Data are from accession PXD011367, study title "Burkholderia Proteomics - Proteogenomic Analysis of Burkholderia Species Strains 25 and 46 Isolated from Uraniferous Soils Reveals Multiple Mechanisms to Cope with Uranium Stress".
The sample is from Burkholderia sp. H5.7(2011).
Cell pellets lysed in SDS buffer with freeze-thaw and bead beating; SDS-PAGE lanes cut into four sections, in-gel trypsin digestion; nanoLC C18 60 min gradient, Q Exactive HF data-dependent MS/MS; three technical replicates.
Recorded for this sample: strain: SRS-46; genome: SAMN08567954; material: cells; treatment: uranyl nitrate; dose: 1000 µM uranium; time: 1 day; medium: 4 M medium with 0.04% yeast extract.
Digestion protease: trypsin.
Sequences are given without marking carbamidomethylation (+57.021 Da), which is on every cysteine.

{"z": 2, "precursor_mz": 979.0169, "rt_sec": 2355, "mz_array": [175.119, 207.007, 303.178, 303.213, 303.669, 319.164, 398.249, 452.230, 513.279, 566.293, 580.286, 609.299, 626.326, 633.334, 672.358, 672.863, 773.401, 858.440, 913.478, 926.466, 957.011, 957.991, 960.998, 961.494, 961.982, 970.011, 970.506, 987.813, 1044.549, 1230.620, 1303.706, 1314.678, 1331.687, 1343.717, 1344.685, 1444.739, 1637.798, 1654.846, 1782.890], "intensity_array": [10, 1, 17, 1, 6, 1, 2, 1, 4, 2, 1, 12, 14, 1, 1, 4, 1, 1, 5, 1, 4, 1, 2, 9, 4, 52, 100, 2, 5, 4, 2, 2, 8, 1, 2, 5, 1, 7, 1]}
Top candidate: QLRDTLGESALFPPEQR (99%)
Formula: C85H137N25O28; Precursor mass error: +6.5 ppm; Bond coverage: 10 of 16; Stretches of unproven order: Q1-L2, G7-E8, S9-L11, P13-E15
Assignments: 970.506 (precursor-NH3(2+)); 970.011 (precursor-H2O(2+)); 303.178 (y2); 626.326 (y5); 609.299 (y5-NH3); 175.119 (y1); 1331.687 (b12); 1654.846 (b15); 1044.549 (y9); 913.478 (b8); 1444.739 (y13); 513.279 (b4); 1230.620 (y11); 1314.678 (b12-NH3); 1303.706 (a12); 398.249 (b3); 1343.717 (y12); 773.401 (y6); 1782.890 (b16); 1637.798 (b15-NH3); 672.358 (y12(2+)); 858.440 (y15(2+))